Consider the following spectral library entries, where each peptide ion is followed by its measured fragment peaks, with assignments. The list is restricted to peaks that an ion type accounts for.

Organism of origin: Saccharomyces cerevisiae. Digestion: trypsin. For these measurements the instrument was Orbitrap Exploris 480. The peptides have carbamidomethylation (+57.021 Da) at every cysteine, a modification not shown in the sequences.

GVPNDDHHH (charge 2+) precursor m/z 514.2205
- 110.071	48 <immonium H>
- 129.102	100 <a2>
- 156.077	58 <y1>
- 157.097	15 <b2>
- 212.103	17 <internal PN>
- 275.125	28 <y2-H2O>
- 293.136	18 <y2>
- 387.650	9 <y6²⁺>
- 427.168	25 <y7-H2O²⁺>
- 427.662	18 <y7-NH3²⁺>
- 430.195	15 <y3>
- 436.175	82 <y7²⁺>
- 442.156	10 <internal PNDD>
- 545.222	6 <y4>
- 579.216	20 <internal PNDDH>
- 660.249	22 <y5>
- 716.275	46 <internal PNDDHH>
- 756.288	11 <y6-H2O>
- 757.258	9 <y6-NH3>
- 774.290	48 <y6>
- 854.348	6 <b8-H2O>
- 871.341	42 <y7>
How sure: 99%